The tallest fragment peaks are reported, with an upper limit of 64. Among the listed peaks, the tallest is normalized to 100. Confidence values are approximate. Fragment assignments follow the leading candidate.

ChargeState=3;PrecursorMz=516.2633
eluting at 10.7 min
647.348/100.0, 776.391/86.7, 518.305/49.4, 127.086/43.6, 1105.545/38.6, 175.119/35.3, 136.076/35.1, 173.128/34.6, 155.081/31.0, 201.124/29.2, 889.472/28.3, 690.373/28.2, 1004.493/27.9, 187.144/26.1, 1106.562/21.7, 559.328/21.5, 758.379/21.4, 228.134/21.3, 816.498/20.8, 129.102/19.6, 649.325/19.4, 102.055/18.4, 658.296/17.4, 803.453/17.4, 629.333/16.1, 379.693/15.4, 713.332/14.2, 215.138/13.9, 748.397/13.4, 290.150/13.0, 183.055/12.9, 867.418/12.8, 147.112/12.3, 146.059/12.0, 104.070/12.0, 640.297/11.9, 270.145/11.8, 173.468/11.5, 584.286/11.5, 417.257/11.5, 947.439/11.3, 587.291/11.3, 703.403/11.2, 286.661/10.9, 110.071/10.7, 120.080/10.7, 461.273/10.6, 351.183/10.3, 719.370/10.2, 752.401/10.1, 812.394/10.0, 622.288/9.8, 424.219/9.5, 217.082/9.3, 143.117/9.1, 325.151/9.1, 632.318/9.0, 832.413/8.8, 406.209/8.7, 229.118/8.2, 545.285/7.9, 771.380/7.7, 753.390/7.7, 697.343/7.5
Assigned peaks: 102.055 imm. E, 127.086 a2, 155.081 b2, 173.128 TV-CO internal, 175.119 y1, 201.124 TV internal, 217.082 TD internal, 229.118 DL internal, 325.151 b4-H2O, 379.693 y5-H2O^2, 417.257 y2, 424.219 b5-H2O, 518.305 y3, 629.333 y4-H2O, 640.297 b7-H2O, 647.348 y4, 658.296 b7, 758.379 y5-H2O, 771.380 b8, 776.391 y5, 889.472 y6, 1004.493 y7, 1105.545 y8
Top hit: GPSTVTDLEETK[GG]R (prob. 99%)
Molecular formula: C63H107N19O26 | Precursor mass error: +3.0 ppm | Backbone bonds with an ion: 9 of 12 | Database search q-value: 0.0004 | Source protein: AP-2 complex subunit alpha-2 (Ap2a2, P17427) | Protein positions: 620-632 | Organism: Mus musculus

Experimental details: The sample analysed here came from Mus musculus. Proteolysis: trypsin. Instrument = Orbitrap Fusion; fragmentation = HCD.